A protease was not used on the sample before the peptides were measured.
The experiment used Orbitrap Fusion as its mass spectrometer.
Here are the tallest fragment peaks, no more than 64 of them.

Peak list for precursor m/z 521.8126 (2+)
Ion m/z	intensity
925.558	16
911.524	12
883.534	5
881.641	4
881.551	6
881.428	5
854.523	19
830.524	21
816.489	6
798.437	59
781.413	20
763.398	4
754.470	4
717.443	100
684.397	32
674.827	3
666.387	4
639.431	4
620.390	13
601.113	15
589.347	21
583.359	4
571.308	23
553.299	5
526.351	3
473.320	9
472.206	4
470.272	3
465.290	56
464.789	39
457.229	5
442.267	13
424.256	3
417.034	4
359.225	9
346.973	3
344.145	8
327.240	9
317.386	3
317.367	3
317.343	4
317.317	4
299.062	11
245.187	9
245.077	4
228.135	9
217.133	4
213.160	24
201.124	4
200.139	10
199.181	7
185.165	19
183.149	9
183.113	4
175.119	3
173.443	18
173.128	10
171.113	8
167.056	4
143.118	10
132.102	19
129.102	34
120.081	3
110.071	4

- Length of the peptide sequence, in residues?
  Length: 9 residues.

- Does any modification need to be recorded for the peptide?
  No, none to report.

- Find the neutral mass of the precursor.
  The m/z less the proton mass (1.00728), all multiplied by 2, is 1041.611 Da.

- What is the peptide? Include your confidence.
  KVVDELNLL
Probability: 99%

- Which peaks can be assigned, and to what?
  132.102 y1
245.187 y2
327.240 b3
344.145 int(VDE)
359.225 y3
424.256 b4-H2O
442.267 b4
457.229 int(VDEL)
472.206 int(DELN)
553.299 b5-H2O
571.308 b5
666.387 b6-H2O
684.397 b6
781.413 b7-NH3
798.437 b7
911.524 b8

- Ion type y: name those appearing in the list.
  y1, y2 and y3.

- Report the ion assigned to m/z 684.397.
  m/z 684.397 is due to b6, that is, the first 6 residues (KVVDEL), charge 1+.

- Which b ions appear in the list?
  b3, b4, b5, b6, b7 and b8.

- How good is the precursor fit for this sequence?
  The expected m/z is 521.8108, making the error +3.5 ppm.